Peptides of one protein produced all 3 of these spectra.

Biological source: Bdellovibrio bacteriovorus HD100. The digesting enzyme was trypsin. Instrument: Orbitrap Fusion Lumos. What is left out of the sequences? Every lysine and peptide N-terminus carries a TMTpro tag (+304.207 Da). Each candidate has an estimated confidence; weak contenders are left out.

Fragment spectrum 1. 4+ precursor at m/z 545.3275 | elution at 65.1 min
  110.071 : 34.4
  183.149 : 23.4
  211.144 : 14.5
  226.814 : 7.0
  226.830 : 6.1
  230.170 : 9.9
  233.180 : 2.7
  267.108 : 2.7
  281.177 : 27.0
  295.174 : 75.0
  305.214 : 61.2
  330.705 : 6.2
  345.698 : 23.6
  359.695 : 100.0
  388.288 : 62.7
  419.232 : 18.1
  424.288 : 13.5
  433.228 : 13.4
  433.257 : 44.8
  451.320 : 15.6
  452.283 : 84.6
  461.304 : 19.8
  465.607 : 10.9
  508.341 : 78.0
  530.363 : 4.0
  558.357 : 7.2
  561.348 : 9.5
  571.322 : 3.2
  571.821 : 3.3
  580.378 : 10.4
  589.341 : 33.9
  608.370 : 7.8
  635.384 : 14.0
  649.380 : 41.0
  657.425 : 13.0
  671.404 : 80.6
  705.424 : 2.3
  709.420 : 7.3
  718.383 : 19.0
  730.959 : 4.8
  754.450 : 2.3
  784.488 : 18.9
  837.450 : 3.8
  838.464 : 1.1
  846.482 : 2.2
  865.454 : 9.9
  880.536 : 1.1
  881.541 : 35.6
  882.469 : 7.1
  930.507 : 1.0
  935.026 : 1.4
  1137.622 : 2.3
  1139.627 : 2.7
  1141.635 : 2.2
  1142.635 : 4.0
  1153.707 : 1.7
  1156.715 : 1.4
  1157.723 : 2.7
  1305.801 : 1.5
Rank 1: FHEFKPLYGK, 99%
Assigned peaks:
* 359.695 = b(3)++
* 452.283 = b(1)
* 671.404 = y(3)
* 508.341 = y(2)
* 295.174 = b(2)++
* 305.214 = cleaved tag
* 433.257 = b(5)+++
* 649.380 = b(5)++
* 881.541 = y(5)
* 110.071 = Imm-H
* 589.341 = b(2)
* 183.149 = internal PL-CO
* 718.383 = b(3)
* 784.488 = y(4)
* 451.320 = y(1)
* 211.144 = internal PL
* 424.288 = a(1)
* 433.228 = b(4)++
* 657.425 = y(6)++
* 465.607 = b(6)+++
* 580.378 = internal FK
* 865.454 = b(4)
* 561.348 = a(2)
* 709.420 = internal EFK
* 730.959 = y(7)++
* 530.363 = internal KP
* 267.108 = internal HE
* 754.450 = b(7)++
* 846.482 = internal HEFK

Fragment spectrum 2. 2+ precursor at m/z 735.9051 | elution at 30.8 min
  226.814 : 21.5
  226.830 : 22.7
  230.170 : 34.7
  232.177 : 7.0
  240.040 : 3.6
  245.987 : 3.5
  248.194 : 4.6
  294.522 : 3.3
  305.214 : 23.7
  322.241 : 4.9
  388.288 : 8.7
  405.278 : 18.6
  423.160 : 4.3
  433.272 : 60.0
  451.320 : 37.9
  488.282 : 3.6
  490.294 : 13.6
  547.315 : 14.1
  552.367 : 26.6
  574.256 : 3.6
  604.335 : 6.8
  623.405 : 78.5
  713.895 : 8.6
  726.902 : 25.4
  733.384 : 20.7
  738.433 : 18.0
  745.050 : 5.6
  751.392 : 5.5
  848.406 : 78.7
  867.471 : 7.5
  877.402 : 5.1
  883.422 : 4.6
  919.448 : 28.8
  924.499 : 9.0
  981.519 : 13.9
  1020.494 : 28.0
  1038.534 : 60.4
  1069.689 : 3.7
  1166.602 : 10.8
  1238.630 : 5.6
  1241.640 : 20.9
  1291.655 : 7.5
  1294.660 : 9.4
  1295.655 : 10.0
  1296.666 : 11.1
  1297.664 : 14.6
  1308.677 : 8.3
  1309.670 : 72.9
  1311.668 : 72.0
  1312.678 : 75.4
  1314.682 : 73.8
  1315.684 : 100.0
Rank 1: QGGGEDATK, 99%
Assigned peaks:
* 848.406 = b(6)
* 623.405 = y(3)
* 1038.534 = y(8)
* 433.272 = b(1)
* 451.320 = y(1)
* 919.448 = b(7)
* 1020.494 = b(8)
* 552.367 = y(2)
* 726.902 = p-H2O++
* 305.214 = cleaved tag
* 733.384 = b(5)
* 405.278 = a(1)
* 738.433 = y(4)
* 547.315 = b(3)
* 981.519 = y(7)
* 490.294 = b(2)
* 924.499 = y(6)
* 867.471 = y(5)
* 604.335 = b(4)

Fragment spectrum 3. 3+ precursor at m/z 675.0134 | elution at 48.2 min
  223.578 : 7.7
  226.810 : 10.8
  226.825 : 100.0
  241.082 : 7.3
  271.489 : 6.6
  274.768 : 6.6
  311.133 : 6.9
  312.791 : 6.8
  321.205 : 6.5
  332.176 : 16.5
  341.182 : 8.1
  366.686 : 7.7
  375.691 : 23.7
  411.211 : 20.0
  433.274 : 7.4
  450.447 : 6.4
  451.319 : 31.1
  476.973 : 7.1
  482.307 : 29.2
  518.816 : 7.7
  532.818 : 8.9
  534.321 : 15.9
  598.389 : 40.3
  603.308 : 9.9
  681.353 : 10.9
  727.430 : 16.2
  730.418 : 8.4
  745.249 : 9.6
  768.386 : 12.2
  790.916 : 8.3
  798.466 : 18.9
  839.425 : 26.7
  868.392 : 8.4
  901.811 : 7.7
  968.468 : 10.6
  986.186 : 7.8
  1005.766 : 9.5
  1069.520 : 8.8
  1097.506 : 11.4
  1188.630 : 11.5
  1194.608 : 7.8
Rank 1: QTM(ox)SAEEQAEFK, 99%
Assigned peaks:
* 598.389 = y(2)
* 451.319 = y(1)
* 839.425 = b(5)
* 798.466 = y(4)
* 727.430 = y(3)
* 534.321 = b(2)
* 768.386 = b(4)
* 1097.506 = b(7)
* 681.353 = b(3)
* 968.468 = b(6)
* 1069.520 = a(7)
* 433.274 = b(1)

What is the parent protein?
3-methylcrotonoyl-CoA carboxylase beta subunit (mccB, Q6MHG5).

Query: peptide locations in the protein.
QGGGEDATK (38-46), FHEFKPLYGK (316-325), QTMSAEEQAEFK (467-478).

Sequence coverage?
A total of 31 of 535 residues (6%).